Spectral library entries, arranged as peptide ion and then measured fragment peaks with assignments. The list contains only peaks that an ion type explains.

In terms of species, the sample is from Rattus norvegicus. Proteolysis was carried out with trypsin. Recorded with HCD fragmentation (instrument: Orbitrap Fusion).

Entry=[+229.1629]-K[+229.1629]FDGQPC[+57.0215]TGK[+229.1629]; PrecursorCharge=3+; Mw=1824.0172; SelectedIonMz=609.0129
m/z|Int.|label
1238.60|0.04|y9
1034.60|0.17|b5
1006.61|0.18|a5
976.51|0.10|y7
959.48|0.04|y7-NH3
906.54|0.10|b4
849.52|0.20|b3
791.43|0.65|y5
694.38|0.33|y4
603.34|0.05|precursor-NH3^3
587.43|0.16|b1
559.43|0.05|a1
534.34|0.48|y3
517.81|0.35|b5^2
453.78|0.19|b4^2
433.30|0.45|y2
425.27|1.00|b3^2
396.22|0.05|y5^2
376.28|0.17|y1
367.75|0.05|b2^2
294.22|0.08|b1^2
258.09|0.13|internal-PC[+57.0215]
230.17|0.96|intact tag
230.10|0.13|internal-PC[+57.0215]-CO
$$$$
Conf.: near certain, 99%

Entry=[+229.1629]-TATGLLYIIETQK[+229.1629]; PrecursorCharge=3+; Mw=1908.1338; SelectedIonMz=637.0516
m/z|Int.|label
1062.64|0.10|b8
960.59|0.04|y6
949.56|0.50|b7
921.56|0.08|a7
847.51|0.20|y5
829.50|0.04|y5-H2O
786.49|1.00|b6
758.50|0.08|a6
734.42|0.28|y4
716.41|0.09|y4-H2O
673.41|0.86|b5
645.41|0.18|a5
605.38|0.37|y3
587.37|0.02|y3-H2O
560.32|0.33|b4
504.33|0.25|y2
503.30|0.06|b3
487.31|0.09|y2-NH3
486.32|0.03|y2-H2O
402.26|0.05|b2
376.28|0.36|y1
331.22|0.03|b1
277.15|0.02|internal-LY
249.16|0.07|internal-LY-CO
243.13|0.04|internal-IE
230.17|0.26|intact tag
227.18|0.02|internal-LL
215.14|0.05|internal-IE-CO
199.18|0.05|internal-LL-CO
136.08|0.52|imm Y
$$$$
Conf.: near certain, 99%

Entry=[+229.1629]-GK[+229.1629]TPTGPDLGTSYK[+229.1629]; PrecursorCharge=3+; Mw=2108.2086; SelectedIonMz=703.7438
m/z|Int.|label
1364.73|0.09|y11
1212.70|0.08|b8
1166.63|0.08|y9
1109.60|0.09|y8
1012.55|0.06|y7
1000.62|0.04|b6
897.52|0.21|y6
784.44|0.37|y5
776.94|0.04|b12-H2O^2
745.50|0.12|b3
742.43|0.04|b11^2
727.42|0.15|y4
717.50|0.08|a3
697.74|0.05|precursor-H2O^3
691.91|0.10|b10^2
663.39|0.08|b9^2
644.45|0.09|b2
626.37|0.26|y3
616.45|0.05|a2
606.85|1.00|b8^2
539.34|0.21|y2
500.81|0.20|b6^2
472.30|0.19|b5^2
376.28|0.28|y1
373.25|0.19|b3^2
322.73|0.05|b2^2
270.11|0.09|internal-GPD
230.17|0.76|intact tag
213.09|0.06|internal-PD
136.08|0.04|imm Y
$$$$
Conf.: near certain, 99%

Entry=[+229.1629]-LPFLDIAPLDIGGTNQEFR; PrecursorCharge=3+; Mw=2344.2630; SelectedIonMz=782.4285
m/z|Int.|label
1346.67|0.17|y12
1328.66|0.02|y12-H2O
1249.62|0.07|y11
1136.53|0.18|y10
1021.51|0.26|y9
999.61|0.19|b7
971.62|0.03|a7
928.57|0.14|b6
908.42|0.38|y8
891.40|0.03|y8-NH3
851.40|0.09|y7
815.49|1.00|b5
794.38|0.03|y6
700.46|0.07|b4
693.33|0.04|y5
676.30|0.02|y5-NH3
672.47|0.03|a4
587.38|0.27|b3
559.38|0.04|a3
473.24|0.15|internal-PFLD
440.31|0.03|b2
397.21|0.03|internal-DIAP
343.26|0.36|b1
326.17|0.33|internal-PLD
322.19|0.13|y2
315.26|0.11|a1
245.13|0.04|internal-PF
230.17|0.28|intact tag
229.12|0.05|internal-LD
217.13|0.04|internal-PF-CO
211.14|0.07|internal-PL
201.12|0.07|internal-LD-CO
183.15|0.21|internal-PL-CO
175.12|0.09|y1
158.09|0.03|y1-NH3
120.08|0.09|imm F
$$$$
Conf.: near certain, 99%